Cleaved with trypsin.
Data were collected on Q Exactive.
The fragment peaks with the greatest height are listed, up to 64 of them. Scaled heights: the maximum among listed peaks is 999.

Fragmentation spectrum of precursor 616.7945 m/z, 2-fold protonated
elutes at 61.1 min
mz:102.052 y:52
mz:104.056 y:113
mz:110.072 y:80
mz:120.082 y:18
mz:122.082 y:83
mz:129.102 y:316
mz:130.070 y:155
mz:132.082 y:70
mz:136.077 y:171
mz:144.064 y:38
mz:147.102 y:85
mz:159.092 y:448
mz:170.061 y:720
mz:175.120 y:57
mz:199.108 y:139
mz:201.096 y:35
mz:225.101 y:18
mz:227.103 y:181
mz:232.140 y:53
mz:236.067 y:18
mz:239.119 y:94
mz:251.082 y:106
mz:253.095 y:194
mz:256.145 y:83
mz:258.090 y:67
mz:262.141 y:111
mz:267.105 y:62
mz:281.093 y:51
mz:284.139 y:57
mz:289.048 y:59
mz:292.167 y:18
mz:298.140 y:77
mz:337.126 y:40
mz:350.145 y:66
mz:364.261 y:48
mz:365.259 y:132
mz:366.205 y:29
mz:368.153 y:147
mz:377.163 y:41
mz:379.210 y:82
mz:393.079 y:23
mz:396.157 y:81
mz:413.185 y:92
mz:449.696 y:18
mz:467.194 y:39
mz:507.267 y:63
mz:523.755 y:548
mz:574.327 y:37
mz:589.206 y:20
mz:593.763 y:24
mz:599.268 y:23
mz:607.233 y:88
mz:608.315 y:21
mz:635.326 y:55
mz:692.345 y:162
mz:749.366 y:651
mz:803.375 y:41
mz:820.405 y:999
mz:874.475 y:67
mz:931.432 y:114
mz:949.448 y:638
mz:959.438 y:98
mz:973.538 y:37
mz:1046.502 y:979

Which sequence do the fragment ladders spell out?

The precursor at m/z 616.7945 with charge 2+ has a neutral mass of 1231.574 Da.

y fragments, read from the C-terminus, starting with one water and one proton (19.018):
y1 175.120: +156.102 = R
y2 232.140: +57.020 = G
y3 379.210: +147.070 = F
y4 507.267: +128.057 = Q
y5 635.326: +128.059 = Q
y6 692.345: +57.019 = G
y7 749.366: +57.021 = G
y8 820.405: +71.039 = A
y9 949.448: +129.043 = E
y10 1046.502: +97.054 = P
From the final y ion to the whole peptide (MH+): 186.08 = W

Series: b; read from: N-terminus; start: a proton (1.007):
b2 284.139: +283.132 = maybe P + W; order not shown
b3 413.185: +129.046 = E

The peptide that matches is WPEAGGQQFGR, with a calculated mass of 1231.573 Da.

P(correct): 0.99
Identified fragments:
F immonium	120.082
W immonium	159.092
y1	175.120
internal PE-CO	199.108
internal PE	227.103
y2	232.140
a2	256.145
b2	284.139
internal PEA	298.140
y3	379.210
b3	413.185
y4	507.267
y10(2+)	523.755
y5	635.326
y6	692.345
y7	749.366
y8-NH3	803.375
y8	820.405
y9-H2O	931.432
y9	949.448
y10	1046.502